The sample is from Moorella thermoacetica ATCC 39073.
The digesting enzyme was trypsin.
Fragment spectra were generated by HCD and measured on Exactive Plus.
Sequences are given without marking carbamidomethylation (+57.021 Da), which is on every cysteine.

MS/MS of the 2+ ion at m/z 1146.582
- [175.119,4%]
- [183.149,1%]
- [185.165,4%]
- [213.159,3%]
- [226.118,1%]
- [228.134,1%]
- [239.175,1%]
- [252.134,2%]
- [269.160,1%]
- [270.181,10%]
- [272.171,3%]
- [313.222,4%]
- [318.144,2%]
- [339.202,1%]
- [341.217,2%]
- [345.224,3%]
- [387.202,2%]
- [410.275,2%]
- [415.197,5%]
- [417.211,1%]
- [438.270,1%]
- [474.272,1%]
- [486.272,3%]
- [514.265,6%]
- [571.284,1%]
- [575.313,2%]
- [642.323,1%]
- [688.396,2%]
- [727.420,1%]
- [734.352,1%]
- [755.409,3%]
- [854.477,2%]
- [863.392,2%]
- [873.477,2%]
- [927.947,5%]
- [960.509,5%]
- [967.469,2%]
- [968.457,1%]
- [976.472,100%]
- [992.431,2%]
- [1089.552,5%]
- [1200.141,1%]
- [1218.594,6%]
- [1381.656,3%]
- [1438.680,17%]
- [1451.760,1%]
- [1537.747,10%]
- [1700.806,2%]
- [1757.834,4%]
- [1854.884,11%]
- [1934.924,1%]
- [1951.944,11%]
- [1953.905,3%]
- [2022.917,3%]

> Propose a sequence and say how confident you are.
1. LVGAPPGYVGYEESGQLTEAVR (0.99)

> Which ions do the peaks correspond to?
y18(2+) 976.47
y13 1438.68
y17 1854.88
y18 1951.94
b3 270.18
y14 1537.75
int(PPGYV) 514.27
y11 1218.59
y17(2+) 927.95
int(PPGY) 415.20
y10 1089.55
y9 960.51
y1 175.12
y16 1757.83
a2 185.17
a4 313.22
y12 1381.66
b2 213.16
b8 755.41
y3 345.22
y18-18(2+) 967.47
y8 873.48
b4 341.22
y5 575.31
a5 410.28
y15 1700.81
b9 854.48
int(PGY) 318.14
y6 688.40
int(PPG) 252.13
y18-17 1934.92
b5 438.27
int(VGA) 228.13
int(GAP) 226.12
int(PGYV) 417.21
int(PPGYVG) 571.28

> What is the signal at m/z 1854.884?
The signal at m/z 1854.884 corresponds to y17, namely the last 17 residues (PGYVGYEESGQLTEAVR), charge 1+.

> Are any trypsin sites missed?
Missed sites: 0.

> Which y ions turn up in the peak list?
y1, y3, y5, y6, y8, y9, y10, y11, y12, y13, y14, y15, y16, y17 and y18.